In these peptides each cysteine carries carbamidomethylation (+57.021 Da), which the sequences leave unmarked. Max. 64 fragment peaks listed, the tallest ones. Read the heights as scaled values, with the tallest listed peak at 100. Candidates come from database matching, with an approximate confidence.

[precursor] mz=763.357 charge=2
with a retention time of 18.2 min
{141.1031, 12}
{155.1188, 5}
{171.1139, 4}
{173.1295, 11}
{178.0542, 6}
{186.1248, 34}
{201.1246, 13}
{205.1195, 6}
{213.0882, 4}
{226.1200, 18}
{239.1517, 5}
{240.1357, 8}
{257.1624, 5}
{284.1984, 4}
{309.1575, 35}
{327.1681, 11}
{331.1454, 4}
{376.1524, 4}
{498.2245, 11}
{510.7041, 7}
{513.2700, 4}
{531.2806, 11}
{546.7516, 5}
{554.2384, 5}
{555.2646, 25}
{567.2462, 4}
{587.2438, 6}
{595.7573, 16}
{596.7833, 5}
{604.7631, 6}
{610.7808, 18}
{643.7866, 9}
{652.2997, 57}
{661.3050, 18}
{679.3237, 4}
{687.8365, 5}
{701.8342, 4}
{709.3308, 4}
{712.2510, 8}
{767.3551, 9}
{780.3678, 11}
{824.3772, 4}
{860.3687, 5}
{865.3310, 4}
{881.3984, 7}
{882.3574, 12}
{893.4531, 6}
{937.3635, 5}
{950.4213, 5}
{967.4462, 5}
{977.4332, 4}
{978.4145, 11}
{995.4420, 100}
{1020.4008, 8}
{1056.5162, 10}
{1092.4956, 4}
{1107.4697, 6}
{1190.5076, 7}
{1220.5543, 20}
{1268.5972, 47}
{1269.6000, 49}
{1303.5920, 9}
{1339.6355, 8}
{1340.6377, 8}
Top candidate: IGICGEHGGNPQTVS
Probability correct: 99%
Alternative assignments: none
Theoretical neutral mass: 1524.6991 Da
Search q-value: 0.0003
From protein: Pyruvate, phosphate dikinase (ppsA, Q1Q177)
Measured neutral mass: 1524.699 Da
Termini: one end was not made by the enzyme
Peaks accounted for: b2 = 171.1139 | y2 = 205.1195 | b3 = 284.1984 | int PQT-H2O = 309.1575 | int PQT = 327.1681 | int GIC = 331.1454 | b10++ = 498.2245 | y5-H2O = 513.2700 | y5 = 531.2806 | b11++ = 546.7516 | b12++ = 610.7808 | b13-H2O++ = 652.2997 | b13++ = 661.3050 | b14-H2O++ = 701.8342 | b7 = 767.3551 | b8 = 824.3772 | b9 = 881.3984 | a10 = 967.4462 | b10-H2O = 977.4332 | b10-NH3 = 978.4145 | b10 = 995.4420 | b11 = 1092.4956 | b12 = 1220.5543 | b13-H2O = 1303.5920

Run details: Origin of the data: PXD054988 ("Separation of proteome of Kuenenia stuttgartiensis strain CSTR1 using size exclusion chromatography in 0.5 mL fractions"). Biological source: Candidatus Kuenenia stuttgartensis. The sample: run type: fraction series; strain: CSTR1; material: cell extract; extract: size exclusion fraction F3 (0.5 mL); fraction: F3. Cleavage enzyme: trypsin. How were the spectra acquired? On Orbitrap Fusion, using HCD.